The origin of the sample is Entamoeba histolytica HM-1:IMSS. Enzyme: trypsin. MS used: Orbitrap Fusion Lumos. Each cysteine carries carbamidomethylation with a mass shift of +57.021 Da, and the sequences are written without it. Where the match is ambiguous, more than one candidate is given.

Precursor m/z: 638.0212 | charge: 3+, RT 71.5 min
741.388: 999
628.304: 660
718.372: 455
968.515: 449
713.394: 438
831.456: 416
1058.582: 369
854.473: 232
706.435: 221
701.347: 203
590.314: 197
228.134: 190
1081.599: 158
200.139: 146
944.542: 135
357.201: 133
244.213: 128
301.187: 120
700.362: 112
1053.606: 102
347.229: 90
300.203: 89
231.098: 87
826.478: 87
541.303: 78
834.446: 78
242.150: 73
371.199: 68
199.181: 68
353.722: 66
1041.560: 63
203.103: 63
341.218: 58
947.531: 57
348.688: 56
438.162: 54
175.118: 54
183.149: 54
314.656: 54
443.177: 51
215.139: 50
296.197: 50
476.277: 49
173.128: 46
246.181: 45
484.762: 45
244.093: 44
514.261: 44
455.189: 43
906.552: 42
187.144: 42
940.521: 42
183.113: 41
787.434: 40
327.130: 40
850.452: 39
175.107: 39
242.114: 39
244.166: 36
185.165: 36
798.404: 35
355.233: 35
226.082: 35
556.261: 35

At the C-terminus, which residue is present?
K, lysine.

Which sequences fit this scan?
IRDENIINLIQNETVK - 99%

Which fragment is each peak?
mz,ion
246.181,y2
347.229,y3
590.314,y5
718.372,y6
831.456,y7
944.542,y8
1058.582,y9
514.261,b4
628.304,b5
314.656,b5²⁺
741.388,b6
371.199,b6²⁺
854.473,b7
968.515,b8
484.762,b8²⁺
1081.599,b9
541.303,b9²⁺
700.362,y6-H2O
701.347,y6-NH3
1041.560,y9-NH3
713.394,a6
826.478,a7
940.521,a8
1053.606,a9
200.139,int NI-CO
203.103,int ET-CO
226.082,int EN-H2O
228.134,int NI
231.098,int ET
242.150,int IQ
244.093,int EN
341.218,int NII
355.233,int LIQ

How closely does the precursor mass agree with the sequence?
m/z calculated: 638.0215. Resulting error: -0.4 ppm.

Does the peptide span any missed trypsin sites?
The number of missed sites is 1: after R2.

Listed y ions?
y2, y3, y5, y6, y7, y8 and y9.